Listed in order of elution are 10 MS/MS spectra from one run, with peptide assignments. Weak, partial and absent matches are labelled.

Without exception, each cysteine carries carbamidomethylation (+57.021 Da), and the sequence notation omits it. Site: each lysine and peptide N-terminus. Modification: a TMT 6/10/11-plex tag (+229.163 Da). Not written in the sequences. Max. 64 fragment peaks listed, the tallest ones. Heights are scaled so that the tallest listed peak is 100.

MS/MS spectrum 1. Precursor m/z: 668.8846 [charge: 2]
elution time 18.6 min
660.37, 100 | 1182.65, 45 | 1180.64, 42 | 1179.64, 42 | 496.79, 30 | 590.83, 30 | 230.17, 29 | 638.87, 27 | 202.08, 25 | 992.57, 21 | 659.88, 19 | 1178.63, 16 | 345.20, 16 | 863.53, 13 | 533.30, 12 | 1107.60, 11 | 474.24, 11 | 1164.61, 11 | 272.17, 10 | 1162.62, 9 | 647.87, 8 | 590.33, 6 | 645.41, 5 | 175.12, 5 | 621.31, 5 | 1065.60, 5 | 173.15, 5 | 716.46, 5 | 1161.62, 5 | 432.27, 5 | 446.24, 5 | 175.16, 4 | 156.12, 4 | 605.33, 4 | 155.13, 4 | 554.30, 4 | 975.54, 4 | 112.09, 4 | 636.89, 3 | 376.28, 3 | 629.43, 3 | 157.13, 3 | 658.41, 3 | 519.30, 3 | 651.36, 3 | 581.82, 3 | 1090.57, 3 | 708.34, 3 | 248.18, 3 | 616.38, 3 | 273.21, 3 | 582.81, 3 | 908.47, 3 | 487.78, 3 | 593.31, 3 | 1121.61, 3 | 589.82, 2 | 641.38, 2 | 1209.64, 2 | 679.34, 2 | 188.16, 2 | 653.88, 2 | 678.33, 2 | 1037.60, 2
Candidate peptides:
1) DEFSKPR (confidence 99%)
Peak labels:
ion	m/z
imm. R-NH3	112.09
y1	175.12
tag ion	230.17
y2	272.17
b1	345.20
y5++	432.27
a2	446.24
b2	474.24
y6-H2O++	487.78
y6++	496.79
b5++	533.30
a3	593.31
b3	621.31
y3	629.43
precursor-H2O++	659.88
precursor-NH3++	660.37
b4	708.34
y4	716.46
y5	863.53
y6-NH3	975.54
y6	992.57
a5	1037.60
b5	1065.60

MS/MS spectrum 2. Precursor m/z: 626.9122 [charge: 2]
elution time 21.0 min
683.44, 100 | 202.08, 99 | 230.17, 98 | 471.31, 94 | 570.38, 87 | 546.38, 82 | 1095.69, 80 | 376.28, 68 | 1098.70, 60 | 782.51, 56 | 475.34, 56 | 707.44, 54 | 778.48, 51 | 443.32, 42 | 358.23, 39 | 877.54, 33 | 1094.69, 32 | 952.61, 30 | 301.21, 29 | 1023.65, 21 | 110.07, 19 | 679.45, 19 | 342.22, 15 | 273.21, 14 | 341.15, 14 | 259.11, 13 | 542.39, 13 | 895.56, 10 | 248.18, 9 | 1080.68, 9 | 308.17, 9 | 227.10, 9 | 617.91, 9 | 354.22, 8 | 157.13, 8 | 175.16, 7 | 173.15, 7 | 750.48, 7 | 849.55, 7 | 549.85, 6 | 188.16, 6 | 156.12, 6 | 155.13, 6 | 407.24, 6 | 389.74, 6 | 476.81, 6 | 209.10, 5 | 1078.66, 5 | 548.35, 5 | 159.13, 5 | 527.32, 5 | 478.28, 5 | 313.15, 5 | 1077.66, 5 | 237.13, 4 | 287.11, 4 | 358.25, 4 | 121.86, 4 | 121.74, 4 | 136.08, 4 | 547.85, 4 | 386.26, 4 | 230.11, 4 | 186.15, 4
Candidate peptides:
1) AGIVHAVK (confidence 99%)
Peak labels:
ion	m/z
imm. H	110.07
internal HA	209.10
tag ion	230.17
internal VH	237.13
a1	273.21
b1	301.21
internal VHA	308.17
y4++	342.22
b5++	354.22
b2	358.23
y1	376.28
b6++	389.74
internal GIVH	407.24
a3	443.32
b3	471.31
y2	475.34
y7++	476.81
a4	542.39
y3	546.38
b4	570.38
precursor-H2O++	617.91
a5	679.45
y4	683.44
b5	707.44
a6	750.48
b6	778.48
y5	782.51
a7	849.55
b7	877.54
y7	952.61

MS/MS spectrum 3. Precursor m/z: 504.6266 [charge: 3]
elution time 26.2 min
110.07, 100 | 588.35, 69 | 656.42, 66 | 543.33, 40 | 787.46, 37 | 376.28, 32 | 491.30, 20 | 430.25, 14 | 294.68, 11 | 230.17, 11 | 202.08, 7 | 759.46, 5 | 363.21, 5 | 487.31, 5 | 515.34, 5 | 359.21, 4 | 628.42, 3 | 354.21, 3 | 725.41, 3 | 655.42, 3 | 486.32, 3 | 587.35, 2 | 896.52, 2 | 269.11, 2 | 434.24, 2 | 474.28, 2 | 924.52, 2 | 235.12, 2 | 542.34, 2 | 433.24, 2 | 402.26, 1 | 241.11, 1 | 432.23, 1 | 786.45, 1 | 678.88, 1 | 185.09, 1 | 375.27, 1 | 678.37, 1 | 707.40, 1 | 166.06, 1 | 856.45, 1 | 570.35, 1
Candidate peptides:
1) EAIIEYSTK (confidence 80%)
2) none of these (confidence 20%)
Peak labels:
ion	m/z
tag ion	230.17
b1	359.21
y1	376.28
a2	402.26
b2	430.25
a3	515.34
b3	543.33
a4	628.42
b4	656.42

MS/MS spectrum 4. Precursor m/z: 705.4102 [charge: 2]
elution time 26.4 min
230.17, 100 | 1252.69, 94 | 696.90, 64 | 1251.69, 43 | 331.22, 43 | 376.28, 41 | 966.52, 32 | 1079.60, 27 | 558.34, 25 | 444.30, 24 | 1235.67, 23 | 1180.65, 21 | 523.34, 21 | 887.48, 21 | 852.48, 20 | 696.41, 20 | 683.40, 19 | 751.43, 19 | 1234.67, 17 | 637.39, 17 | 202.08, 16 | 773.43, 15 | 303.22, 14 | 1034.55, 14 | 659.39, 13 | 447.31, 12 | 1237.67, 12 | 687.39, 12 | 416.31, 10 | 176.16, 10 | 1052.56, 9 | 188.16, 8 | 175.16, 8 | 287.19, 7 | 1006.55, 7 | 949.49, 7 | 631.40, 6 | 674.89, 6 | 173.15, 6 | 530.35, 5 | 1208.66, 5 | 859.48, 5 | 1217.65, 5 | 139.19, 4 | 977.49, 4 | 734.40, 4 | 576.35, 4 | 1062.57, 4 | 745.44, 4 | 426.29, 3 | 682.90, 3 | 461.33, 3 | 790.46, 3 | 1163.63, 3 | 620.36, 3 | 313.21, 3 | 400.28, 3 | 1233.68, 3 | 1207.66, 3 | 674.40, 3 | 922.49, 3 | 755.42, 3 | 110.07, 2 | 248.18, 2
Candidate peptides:
1) TLNTNNFK (confidence 99%)
Peak labels:
ion	m/z
tag ion	230.17
a1	303.22
b1	331.22
y1	376.28
a2	416.31
b2-H2O	426.29
b2	444.30
y2	523.34
a3	530.35
b3	558.34
y3-NH3	620.36
a4	631.40
y3	637.39
b4	659.39
precursor-H2O++	696.41
precursor-NH3++	696.90
y4-NH3	734.40
a5	745.44
y4	751.43
b5-H2O	755.42
b5	773.43
y5	852.48
a6	859.48
b6	887.48
y6-NH3	949.49
y6	966.52
a7	1006.55
b7	1034.55
y7-NH3	1062.57
y7	1079.60

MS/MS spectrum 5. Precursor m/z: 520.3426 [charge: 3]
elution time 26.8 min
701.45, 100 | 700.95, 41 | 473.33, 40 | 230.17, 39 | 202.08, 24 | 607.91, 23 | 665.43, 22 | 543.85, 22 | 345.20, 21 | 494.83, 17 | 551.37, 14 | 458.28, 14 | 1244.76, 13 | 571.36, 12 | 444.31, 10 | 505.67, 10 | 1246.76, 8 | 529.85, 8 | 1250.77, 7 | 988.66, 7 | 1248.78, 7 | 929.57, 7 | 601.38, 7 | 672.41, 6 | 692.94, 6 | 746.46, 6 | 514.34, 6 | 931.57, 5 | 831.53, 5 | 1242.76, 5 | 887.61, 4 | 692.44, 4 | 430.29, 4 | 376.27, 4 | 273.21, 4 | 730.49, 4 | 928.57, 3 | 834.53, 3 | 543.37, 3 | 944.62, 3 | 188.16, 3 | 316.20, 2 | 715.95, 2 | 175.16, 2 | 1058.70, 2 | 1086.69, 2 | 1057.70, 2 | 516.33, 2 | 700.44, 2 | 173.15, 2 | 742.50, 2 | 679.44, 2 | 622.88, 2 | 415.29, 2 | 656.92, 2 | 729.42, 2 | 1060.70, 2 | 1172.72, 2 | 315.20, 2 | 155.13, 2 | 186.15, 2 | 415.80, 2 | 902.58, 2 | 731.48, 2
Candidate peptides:
1) DLITGKPK (confidence 99%)
Peak labels:
ion	m/z
tag ion	230.17
b1	345.20
y1	376.27
y3++	415.80
a2	430.29
y4++	444.31
b2	458.28
y2	473.33
y5++	494.83
precursor-H2O+++	514.34
internal TGK	516.33
a3	543.37
b6++	543.85
y6++	551.37
b3	571.36
y7++	607.91
b4	672.41
y4	887.61
y5	988.66
a6	1058.70
b6	1086.69

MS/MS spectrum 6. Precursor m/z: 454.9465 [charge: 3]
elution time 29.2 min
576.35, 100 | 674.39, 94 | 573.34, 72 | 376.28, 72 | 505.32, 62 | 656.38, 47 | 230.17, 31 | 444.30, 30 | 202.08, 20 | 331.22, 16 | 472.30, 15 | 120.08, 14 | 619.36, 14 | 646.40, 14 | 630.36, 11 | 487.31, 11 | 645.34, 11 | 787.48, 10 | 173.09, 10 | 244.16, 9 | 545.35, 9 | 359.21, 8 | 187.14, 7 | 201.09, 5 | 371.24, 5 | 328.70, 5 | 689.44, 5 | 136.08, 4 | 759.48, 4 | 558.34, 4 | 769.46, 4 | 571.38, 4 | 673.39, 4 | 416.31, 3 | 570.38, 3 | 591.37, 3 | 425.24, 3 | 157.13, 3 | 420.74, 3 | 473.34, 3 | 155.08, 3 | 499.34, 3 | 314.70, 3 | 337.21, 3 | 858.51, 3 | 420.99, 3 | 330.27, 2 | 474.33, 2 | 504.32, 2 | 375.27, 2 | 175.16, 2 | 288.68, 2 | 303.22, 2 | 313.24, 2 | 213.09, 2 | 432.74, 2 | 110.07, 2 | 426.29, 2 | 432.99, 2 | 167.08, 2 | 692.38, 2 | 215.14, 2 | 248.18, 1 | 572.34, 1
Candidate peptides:
1) TLETIAEK (confidence 99%)
Peak labels:
ion	m/z
internal AE-CO	173.09
internal TI-CO	187.14
internal AE	201.09
internal TI	215.14
tag ion	230.17
y2-H2O++	244.16
y3++	288.68
a1	303.22
b1	331.22
y1	376.28
a2	416.31
b2-H2O	426.29
b2	444.30
y2-H2O	487.31
y2	505.32
a3	545.35
y3-H2O	558.34
b3	573.34
y3	576.35
a4	646.40
b4-H2O	656.38
b4	674.39
y4	689.44
a5	759.48
b5-H2O	769.46
b5	787.48
b6	858.51

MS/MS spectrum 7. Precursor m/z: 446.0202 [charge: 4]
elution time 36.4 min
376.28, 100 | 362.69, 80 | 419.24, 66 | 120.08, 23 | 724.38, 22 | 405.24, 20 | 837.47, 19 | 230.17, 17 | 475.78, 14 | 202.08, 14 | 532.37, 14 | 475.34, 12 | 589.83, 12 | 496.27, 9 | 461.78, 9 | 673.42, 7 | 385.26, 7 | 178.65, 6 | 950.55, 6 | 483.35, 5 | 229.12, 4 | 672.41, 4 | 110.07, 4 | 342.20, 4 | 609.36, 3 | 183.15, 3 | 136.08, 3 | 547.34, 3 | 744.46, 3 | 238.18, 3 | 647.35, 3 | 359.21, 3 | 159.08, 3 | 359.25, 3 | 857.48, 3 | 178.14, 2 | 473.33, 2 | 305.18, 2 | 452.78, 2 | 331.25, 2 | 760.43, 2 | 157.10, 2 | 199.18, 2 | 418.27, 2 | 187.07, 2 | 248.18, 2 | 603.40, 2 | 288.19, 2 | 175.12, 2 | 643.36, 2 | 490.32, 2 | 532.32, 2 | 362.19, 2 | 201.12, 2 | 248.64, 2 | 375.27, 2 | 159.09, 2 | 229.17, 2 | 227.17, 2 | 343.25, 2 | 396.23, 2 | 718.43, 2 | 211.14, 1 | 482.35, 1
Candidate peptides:
1) EHLDLILDAGVK (confidence 99%)
Peak labels:
ion	m/z
imm. H	110.07
internal GV	157.10
internal DA-CO	159.08
internal DA	187.07
internal LI-CO	199.18
internal LD-CO	201.12
internal LI	227.17
internal LD	229.12
tag ion	230.17
y2++	238.18
b2++	248.64
b3++	305.18
internal LDL	342.20
b1	359.21
y1-NH3	359.25
b4++	362.69
y1	376.28
b5++	419.24
y2	475.34
b6++	475.78
b2	496.27
b7++	532.32
y3	532.37
b8++	589.83
y4	603.40
b3	609.36
y5	718.43
b4	724.38
b5	837.47
b6	950.55

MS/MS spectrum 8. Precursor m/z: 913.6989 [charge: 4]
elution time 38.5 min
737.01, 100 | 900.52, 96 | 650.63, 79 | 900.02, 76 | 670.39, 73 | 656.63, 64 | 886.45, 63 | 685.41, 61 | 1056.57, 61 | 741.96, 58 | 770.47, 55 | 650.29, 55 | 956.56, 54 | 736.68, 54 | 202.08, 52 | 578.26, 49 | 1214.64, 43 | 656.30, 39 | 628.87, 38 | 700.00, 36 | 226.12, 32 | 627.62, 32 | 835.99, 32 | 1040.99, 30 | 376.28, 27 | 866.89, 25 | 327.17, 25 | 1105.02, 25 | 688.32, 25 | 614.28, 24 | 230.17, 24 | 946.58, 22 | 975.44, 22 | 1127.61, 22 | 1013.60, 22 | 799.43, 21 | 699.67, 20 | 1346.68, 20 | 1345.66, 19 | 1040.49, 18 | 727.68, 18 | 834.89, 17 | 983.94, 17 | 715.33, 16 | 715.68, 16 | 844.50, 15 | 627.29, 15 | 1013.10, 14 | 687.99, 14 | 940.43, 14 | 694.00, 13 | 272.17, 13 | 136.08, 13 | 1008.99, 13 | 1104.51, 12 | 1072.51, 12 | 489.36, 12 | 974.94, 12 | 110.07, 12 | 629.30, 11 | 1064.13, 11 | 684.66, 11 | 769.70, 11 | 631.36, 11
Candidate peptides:
1) AIEFNM[+15.9949]DREEHDFSLQVMSAGLSEPLSTPR (confidence 90%)
Peak labels:
ion	m/z
imm. H	110.07
tag ion	230.17
y2	272.17
b12+++	578.26
b13+++	627.29
b13+++ M+1	627.62
b14+++	656.30
b14+++ M+1	656.63
y6	670.39
b15+++	694.00
b16+++	736.68
b16+++ M+1	737.01
b17+++	769.70
y7	799.43
b12++	866.89
y8	886.45
b13++	940.43
b14-H2O++	974.94
b14-NH3++	975.44
b14++	983.94
b15++	1040.49
b15++ M+1	1040.99
y10	1056.57
b16++	1104.51
b16++ M+1	1105.02
y11	1127.61
y12	1214.64

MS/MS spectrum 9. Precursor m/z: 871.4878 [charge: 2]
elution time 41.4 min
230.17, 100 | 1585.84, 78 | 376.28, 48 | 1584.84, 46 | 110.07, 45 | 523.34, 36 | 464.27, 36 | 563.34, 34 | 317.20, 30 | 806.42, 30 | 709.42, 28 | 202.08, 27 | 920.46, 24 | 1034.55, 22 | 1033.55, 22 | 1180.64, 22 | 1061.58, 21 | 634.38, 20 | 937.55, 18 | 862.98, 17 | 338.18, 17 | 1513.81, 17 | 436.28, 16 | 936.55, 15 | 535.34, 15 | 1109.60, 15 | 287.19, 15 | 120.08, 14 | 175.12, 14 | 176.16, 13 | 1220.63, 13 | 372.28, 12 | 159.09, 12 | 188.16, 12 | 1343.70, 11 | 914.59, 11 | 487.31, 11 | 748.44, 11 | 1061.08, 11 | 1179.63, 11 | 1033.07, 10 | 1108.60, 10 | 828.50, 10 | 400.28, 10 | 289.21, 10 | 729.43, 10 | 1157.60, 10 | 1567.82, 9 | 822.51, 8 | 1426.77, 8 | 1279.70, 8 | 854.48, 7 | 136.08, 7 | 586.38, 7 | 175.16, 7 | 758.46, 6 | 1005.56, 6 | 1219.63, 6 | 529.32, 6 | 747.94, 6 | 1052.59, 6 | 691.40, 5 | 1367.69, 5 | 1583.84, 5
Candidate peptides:
1) GISVATSVLAFEYR (confidence 90%)
Peak labels:
ion	m/z
imm. F	120.08
imm. Y	136.08
y1	175.12
tag ion	230.17
b1	287.19
y2	338.18
a2	372.28
b2	400.28
b3	487.31
b4	586.38
b6	758.46
precursor-NH3++	862.98

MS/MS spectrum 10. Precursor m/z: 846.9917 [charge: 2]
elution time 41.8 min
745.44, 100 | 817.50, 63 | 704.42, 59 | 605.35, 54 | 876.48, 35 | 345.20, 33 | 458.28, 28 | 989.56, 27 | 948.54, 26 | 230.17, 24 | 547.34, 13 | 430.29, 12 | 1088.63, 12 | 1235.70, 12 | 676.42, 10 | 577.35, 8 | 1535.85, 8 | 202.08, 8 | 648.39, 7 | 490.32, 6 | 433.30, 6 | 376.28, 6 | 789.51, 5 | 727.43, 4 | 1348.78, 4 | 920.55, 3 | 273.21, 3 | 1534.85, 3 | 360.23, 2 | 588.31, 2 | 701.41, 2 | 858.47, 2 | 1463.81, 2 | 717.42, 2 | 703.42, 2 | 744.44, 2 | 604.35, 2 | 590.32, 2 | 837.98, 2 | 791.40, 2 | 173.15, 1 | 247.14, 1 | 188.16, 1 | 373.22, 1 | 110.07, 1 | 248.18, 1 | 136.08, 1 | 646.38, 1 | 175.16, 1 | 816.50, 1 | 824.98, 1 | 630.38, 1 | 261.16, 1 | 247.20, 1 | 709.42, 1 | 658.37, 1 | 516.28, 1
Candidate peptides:
1) DIFVLMPTGGGK (confidence 99%)
Peak labels:
ion	m/z
tag ion	230.17
internal FV	247.14
internal IF	261.16
b1	345.20
internal IFV	360.23
y6++	373.22
y1	376.28
a2	430.29
y2	433.30
b2	458.28
y3	490.32
y4	547.34
a3	577.35
b3	605.35
y5-H2O	630.38
y5	648.39
a4	676.42
b4	704.42
y6-H2O	727.43
y6	745.44
a5	789.51
b5	817.50
precursor-H2O++	837.98
y7-H2O	858.47
y7	876.48
a6	920.55
b6	948.54
y8	989.56
y9	1088.63
y10	1235.70
y11	1348.78

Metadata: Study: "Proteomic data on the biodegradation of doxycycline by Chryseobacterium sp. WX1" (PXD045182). The sample material stems from Chryseobacterium sp. P567. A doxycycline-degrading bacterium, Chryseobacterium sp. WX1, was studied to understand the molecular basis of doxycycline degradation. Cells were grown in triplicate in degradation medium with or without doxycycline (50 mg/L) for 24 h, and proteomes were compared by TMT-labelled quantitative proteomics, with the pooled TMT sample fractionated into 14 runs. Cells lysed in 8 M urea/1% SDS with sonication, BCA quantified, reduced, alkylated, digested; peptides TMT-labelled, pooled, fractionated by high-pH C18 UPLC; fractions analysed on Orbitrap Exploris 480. The sample: strain: WX1; material: cells; time: 24 h; medium: doxycycline degradation medium. Protease used: trypsin. For these measurements the instrument was Orbitrap Exploris 480 and fragmentation was done by HCD.